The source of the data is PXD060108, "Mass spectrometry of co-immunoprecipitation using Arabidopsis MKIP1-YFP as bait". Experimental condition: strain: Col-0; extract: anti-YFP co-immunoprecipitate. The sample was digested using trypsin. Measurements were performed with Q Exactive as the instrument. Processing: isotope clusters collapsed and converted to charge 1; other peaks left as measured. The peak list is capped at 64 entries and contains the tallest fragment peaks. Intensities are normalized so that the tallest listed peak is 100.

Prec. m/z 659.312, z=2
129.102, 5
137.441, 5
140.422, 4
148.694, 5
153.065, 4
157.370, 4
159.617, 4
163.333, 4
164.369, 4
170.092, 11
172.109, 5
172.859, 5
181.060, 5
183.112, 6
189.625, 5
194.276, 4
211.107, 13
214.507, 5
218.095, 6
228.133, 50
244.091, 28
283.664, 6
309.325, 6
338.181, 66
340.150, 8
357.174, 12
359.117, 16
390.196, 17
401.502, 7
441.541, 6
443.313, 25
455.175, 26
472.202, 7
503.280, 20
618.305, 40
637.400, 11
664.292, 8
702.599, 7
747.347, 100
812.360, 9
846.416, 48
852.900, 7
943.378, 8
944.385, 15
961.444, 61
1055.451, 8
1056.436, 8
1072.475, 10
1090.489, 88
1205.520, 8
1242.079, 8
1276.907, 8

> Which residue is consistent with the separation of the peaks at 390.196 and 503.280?
gap=113.084; residue=leucine or isoleucine (L/I); residue mass=113.084

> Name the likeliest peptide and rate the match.
LNEDVEDLNEK (confidence 99%)

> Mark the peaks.
- 129.102: y1-H2O
- 211.107: b2-NH3
- 228.133: b2
- 244.091: NE internal
- 340.150: b3-NH3
- 357.174: b3
- 359.117: NED internal
- 390.196: y3
- 455.175: b4-NH3
- 472.202: b4
- 503.280: y4
- 618.305: y5
- 747.347: y6
- 846.416: y7
- 961.444: y8
- 1072.475: y9-H2O
- 1090.489: y9